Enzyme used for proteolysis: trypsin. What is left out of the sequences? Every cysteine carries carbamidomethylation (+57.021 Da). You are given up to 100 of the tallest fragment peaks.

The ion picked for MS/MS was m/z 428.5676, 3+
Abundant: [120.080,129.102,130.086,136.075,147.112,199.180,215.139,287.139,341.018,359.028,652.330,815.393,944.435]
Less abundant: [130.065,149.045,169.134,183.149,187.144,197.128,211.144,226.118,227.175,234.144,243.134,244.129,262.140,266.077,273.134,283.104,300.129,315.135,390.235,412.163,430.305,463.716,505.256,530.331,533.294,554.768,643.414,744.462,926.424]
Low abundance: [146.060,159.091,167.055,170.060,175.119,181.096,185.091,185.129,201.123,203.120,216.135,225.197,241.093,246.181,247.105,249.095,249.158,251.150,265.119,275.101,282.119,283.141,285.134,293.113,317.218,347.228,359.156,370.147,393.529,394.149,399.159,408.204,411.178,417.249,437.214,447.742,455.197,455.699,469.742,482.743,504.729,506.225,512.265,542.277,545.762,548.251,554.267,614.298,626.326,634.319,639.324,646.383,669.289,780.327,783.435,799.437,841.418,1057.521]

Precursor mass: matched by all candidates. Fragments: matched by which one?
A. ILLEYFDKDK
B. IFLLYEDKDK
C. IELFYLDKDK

A.

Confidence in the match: 99%
Assignments:
- 120.080: imm. F
- 129.102: y(1)-H2O
- 130.086: y(1)-NH3
- 136.075: imm. Y
- 147.112: y(1)
- 199.180: a(2)
- 227.175: b(2)
- 244.129: y(2)-H2O
- 262.140: y(2)
- 359.156: internal DKD
- 390.235: y(3)
- 408.204: y(6)++
- 463.716: y(7)-H2O++
- 505.256: y(4)
- 506.225: internal FDKD
- 634.319: y(5)-H2O
- 652.330: y(5)
- 815.393: y(6)
- 926.424: y(7)-H2O
- 944.435: y(7)
- 1057.521: y(8)